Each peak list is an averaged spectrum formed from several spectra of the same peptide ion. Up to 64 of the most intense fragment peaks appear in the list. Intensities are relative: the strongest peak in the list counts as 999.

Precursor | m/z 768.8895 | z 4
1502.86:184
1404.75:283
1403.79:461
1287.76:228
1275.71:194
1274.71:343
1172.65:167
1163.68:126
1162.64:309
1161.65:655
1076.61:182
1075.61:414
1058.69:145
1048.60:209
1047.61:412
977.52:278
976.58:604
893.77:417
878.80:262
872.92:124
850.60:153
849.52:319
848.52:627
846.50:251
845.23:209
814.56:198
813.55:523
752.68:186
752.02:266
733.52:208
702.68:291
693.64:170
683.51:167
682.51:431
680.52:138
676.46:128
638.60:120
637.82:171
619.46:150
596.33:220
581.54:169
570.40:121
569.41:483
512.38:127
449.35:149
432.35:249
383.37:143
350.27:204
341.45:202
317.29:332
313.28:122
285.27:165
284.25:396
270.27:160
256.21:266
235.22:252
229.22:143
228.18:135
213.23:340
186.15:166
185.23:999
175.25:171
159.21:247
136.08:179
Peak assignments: immonium Y = 136.08; immonium W = 159.21; y1 = 175.25; a2 = 185.23; b2 = 213.23; y2-H2O = 228.18; y2-NH3 = 229.22; b3 = 270.27; a4 = 313.28; y3 = 317.29; b4 = 341.45; y4 = 432.35; y5 = 569.41; y5 iso1 = 570.40; y10²⁺ = 581.54; y15³⁺ = 596.33; y11²⁺ = 637.82; y6 = 682.51; y6 iso1 = 683.51; y12²⁺ = 702.68; y13²⁺ = 752.02; y7 = 813.55; y7 iso1 = 814.56; y14²⁺ = 845.23; y22³⁺ = 846.50; y23³⁺ = 878.80; y15²⁺ = 893.77; y8 = 976.58; y8 iso1 = 977.52; y9 = 1047.61; y9 iso1 = 1048.60; b11 = 1058.69; y10 = 1161.65; y10 iso1 = 1162.64; b12 = 1172.65; y11 = 1274.71; y11 iso1 = 1275.71; b13 = 1287.76; y12 = 1403.79; y12 iso1 = 1404.75; y13 = 1502.86
Best candidate: VLGAVPHDVGLNDPWVELNAYMLHDAAR
Conf.: almost certain, 99%
Other contenders: none
PTMs: none | Calculated mass: 3071.5287 Da | Share of listed intensity explained: 71% | Backbone bonds with an ion: 21 of 27

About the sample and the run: The sample derives from Zea mays. The fragmentation method was HCD. Low-resolution MS/MS; allow 0.5 m/z on fragment masses.